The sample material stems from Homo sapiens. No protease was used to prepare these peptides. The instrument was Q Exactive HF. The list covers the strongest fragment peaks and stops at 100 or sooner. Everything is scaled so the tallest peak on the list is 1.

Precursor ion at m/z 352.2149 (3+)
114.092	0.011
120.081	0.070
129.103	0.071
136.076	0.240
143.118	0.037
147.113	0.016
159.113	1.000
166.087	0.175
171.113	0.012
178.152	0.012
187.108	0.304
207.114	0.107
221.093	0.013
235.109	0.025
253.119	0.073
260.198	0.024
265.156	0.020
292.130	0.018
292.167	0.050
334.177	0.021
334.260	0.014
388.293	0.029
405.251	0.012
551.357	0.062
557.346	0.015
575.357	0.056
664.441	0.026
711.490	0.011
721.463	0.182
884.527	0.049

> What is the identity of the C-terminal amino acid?
K, lysine.

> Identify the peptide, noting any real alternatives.
VAYGLYKLK - 0.99

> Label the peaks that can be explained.
129.103 = y1-H2O+, 136.076 = imm. Y, 143.118 = a2+, 147.113 = y1+, 171.113 = b2+, 260.198 = y2+, 292.130 = int(AYG), 334.177 = b3+, 388.293 = y3+, 405.251 = int(LYK), 551.357 = y4+, 664.441 = y5+, 721.463 = y6+, 884.527 = y7+

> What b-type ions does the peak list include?
b2 and b3.